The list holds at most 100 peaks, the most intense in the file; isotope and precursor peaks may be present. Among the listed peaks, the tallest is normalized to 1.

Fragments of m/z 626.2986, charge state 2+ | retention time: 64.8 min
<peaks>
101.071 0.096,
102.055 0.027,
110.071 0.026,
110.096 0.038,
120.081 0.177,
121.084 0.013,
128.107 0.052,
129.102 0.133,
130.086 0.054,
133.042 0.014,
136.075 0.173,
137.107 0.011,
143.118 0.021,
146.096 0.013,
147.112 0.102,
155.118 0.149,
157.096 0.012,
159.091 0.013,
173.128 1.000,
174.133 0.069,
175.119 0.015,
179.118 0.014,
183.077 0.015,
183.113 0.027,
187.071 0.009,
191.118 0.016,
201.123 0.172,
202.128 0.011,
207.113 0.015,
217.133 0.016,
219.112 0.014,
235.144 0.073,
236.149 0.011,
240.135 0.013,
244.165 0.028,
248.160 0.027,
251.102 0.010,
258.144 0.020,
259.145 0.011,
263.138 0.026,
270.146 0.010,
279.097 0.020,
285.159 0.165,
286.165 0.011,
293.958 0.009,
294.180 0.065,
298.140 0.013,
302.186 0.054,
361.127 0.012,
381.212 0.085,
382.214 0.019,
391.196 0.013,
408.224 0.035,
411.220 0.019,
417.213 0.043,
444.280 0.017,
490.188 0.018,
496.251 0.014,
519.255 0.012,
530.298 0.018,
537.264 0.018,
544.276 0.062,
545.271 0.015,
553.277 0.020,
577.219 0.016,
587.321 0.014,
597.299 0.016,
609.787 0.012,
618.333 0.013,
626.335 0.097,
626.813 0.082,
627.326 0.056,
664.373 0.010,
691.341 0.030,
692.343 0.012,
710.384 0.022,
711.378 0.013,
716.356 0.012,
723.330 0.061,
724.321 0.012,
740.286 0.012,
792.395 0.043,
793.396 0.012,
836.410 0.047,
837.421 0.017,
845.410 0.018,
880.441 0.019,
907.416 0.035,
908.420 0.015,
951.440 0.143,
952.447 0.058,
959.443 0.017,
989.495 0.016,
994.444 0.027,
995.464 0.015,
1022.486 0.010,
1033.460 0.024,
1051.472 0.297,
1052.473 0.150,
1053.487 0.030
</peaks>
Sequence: TVGSDTFYSFK, 0.99
Formula: C58H82N12O19
Calculated mass: 1250.5819 Da
Organism: Homo sapiens
Order not fixed by the main ion series: T1-V2
Peak identities:
120.081 → immonium F
121.084 → immonium F M+1
129.102 → y1-H2O+
130.086 → y1-NH3+
136.075 → immonium Y
147.112 → y1+
157.096 → int. VG
173.128 → a2+
174.133 → a2+ M+1
183.113 → b2-H2O+
201.123 → b2+
202.128 → b2+ M+1
240.135 → b3-H2O+
251.102 → int. YS
258.144 → b3+
294.180 → y2+
381.212 → y3+
382.214 → y3+ M+1
544.276 → y4+
691.341 → y5+
692.343 → y5+ M+1
792.395 → y6+
793.396 → y6+ M+1
907.416 → y7+
908.420 → y7+ M+1
994.444 → y8+
1033.460 → y9-H2O+
1051.472 → y9+
1052.473 → y9+ M+1

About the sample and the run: Taxonomy: Homo sapiens. Protein digestion was performed with trypsin. The instrument in this experiment was Q Exactive HF.